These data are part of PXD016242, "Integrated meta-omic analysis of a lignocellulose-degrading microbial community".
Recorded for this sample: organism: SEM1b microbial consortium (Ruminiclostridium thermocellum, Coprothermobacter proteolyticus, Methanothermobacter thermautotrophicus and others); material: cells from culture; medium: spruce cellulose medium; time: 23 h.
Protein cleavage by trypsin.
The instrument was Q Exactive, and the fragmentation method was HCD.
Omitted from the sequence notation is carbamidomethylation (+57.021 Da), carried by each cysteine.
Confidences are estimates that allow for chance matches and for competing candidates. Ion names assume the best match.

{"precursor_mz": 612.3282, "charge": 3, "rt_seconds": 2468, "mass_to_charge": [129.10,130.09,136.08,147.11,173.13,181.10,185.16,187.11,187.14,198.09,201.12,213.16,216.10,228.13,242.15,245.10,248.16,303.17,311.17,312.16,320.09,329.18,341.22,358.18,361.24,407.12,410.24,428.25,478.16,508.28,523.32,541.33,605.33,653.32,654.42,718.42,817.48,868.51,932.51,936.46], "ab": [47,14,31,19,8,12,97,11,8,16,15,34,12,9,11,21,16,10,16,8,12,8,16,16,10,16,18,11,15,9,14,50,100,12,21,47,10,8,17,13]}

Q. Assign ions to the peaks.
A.
| m/z | ion |
|---|---|
| 147.11 | y1 |
| 248.16 | y2 |
| 361.24 | y3 |
| 508.28 | y4 |
| 605.33 | y5 |
| 303.17 | y5 2+ |
| 718.42 | y6 |
| 817.48 | y7 |
| 932.51 | y8 |
| 213.16 | b2 |
| 341.22 | b3 |
| 428.25 | b4 |
| 541.33 | b5 |
| 129.10 | y1-H2O |
| 130.09 | y1-NH3 |
| 654.42 | y6-CH4SO |
| 868.51 | y8-CH4SO |
| 410.24 | b4-H2O |
| 523.32 | b5-H2O |
| 185.16 | a2 |
| 173.13 | SI-CO internal |
| 198.09 | QS-H2O internal |
| 201.12 | SI internal |
| 216.10 | QS internal |
| 242.15 | IQ internal |
| 245.10 | PM[+15.9949] internal |
| 311.17 | IQS-H2O internal |
| 320.09 | GM[+15.9949]D internal |
| 329.18 | IQS internal |
| 358.18 | LPM[+15.9949] internal |
| 407.12 | SGM[+15.9949]D internal |

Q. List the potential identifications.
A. VIQSIASGM[+15.9949]DVLPM[+15.9949]ITK
Certainty: secure

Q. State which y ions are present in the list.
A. y1, y2, y3, y4, y5, y6, y7 and y8.

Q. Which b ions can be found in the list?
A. b2, b3, b4 and b5.

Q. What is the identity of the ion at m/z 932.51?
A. The ion observed at m/z 932.51 is y8. It represents the last 8 residues (DVLPMITK), charge 1+.

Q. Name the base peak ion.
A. The identity of the m/z 605.33 peak is y5: the last 5 residues (PMITK), charge 1+.